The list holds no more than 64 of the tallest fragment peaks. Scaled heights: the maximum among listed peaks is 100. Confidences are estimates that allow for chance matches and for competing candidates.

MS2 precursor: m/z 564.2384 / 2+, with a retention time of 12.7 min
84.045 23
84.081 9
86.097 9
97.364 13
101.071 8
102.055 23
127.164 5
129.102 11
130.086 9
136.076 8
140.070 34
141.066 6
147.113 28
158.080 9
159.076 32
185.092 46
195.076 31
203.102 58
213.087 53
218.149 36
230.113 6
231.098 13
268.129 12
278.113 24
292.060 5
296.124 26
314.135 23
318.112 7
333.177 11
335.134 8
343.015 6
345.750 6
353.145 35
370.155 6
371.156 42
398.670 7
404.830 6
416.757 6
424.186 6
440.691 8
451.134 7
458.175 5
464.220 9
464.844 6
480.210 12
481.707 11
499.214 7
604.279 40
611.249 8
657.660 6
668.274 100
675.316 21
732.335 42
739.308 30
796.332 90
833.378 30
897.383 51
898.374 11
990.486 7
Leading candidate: ETTGAGMM(ox)DAK
Probability correct: 80%
Next best: ETTGAGM(ox)MDAK - 15%
Positional isomers that this scan does not fully resolve.
Protein match: Elongation factor Ts (tsf, A1B8E8) | Residues: 13-23 | Protein's organism: Paracoccus denitrificans
Peak labels, taking the likeliest candidate: 84.05 [Imm-E-H2O], 84.08 [Imm-K-NH3], 102.06 [a1], 129.10 [y1-H2O], 130.09 [y1-NH3], 141.07 [TG-H2O internal], 147.11 [y1], 159.08 [TG internal], 203.10 [a2], 213.09 [b2-H2O], 218.15 [y2], 230.11 [TGA internal], 231.10 [b2], 314.14 [b3-H2O], 333.18 [y3], 370.16 [y7++], 371.16 [b4-H2O], 398.67 [y8++], 451.13 [GMM(ox)D internal], 480.21 [y4], 499.21 [b6-H2O], 604.28 [y6-CH4SO], 611.25 [y5], 668.27 [y6], 675.32 [y7-CH4SO], 732.34 [y8-CH4SO], 739.31 [y7], 796.33 [y8], 833.38 [y9-CH4SO], 897.38 [y9]

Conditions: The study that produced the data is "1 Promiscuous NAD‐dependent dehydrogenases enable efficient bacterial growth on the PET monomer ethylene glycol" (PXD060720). Material from Paracoccus denitrificans SD1 was analysed. The sample: material: cells. Enzyme used for proteolysis: trypsin. Fragmentation: HCD; instrument: Orbitrap Exploris 480.